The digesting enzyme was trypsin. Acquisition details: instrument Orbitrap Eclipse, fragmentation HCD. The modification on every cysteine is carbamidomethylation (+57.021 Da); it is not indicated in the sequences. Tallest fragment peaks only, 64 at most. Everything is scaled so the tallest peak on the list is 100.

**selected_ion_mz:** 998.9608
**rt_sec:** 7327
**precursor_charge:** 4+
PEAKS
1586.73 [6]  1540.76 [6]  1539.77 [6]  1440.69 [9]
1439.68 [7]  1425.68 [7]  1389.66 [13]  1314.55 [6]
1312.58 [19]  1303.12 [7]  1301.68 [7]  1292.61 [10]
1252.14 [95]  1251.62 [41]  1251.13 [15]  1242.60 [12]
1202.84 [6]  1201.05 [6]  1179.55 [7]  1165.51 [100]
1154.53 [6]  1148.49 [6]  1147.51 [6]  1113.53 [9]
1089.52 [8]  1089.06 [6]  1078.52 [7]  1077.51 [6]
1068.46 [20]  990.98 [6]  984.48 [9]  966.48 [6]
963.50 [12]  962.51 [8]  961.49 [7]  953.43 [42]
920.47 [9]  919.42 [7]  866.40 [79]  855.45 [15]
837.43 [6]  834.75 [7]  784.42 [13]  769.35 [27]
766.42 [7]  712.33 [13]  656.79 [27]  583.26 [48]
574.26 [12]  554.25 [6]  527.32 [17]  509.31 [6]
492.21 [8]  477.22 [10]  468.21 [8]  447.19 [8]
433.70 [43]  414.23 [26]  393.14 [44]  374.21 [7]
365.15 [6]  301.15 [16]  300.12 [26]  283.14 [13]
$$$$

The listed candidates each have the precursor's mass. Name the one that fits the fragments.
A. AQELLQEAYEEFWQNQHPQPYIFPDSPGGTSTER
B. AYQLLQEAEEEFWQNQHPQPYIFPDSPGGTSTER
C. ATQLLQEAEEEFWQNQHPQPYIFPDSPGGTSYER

Result: C, ATQLLQEAEEEFWQNQHPQPYIFPDSPGGTSYER. The number of matched b and y ions is 0 for A, 0 for B and 23 for C.

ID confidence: confident
Peak identities: b3-H2O = 283.14 | int(PDS) = 300.12 | b3 = 301.15 | int(PYI) = 374.21 | b4 = 414.23 | y8²⁺ = 433.70 | y9-H2O²⁺ = 468.21 | y9²⁺ = 477.22 | b5-H2O = 509.31 | b5 = 527.32 | y4 = 554.25 | y11-H2O²⁺ = 574.26 | y11²⁺ = 583.26 | y12²⁺ = 656.79 | y6 = 712.33 | b7-H2O = 766.42 | y7 = 769.35 | b7 = 784.42 | b8 = 855.45 | y8 = 866.40 | y9 = 953.43 | b9-H2O = 966.48 | b9 = 984.48 | y10 = 1068.46 | b10 = 1113.53 | y11-H2O = 1147.51 | y11-NH3 = 1148.49 | b19²⁺ = 1154.53 | y11 = 1165.51 | y21-NH3²⁺ = 1201.05 | b11 = 1242.60 | y12 = 1312.58 | b12 = 1389.66 | y13 = 1425.68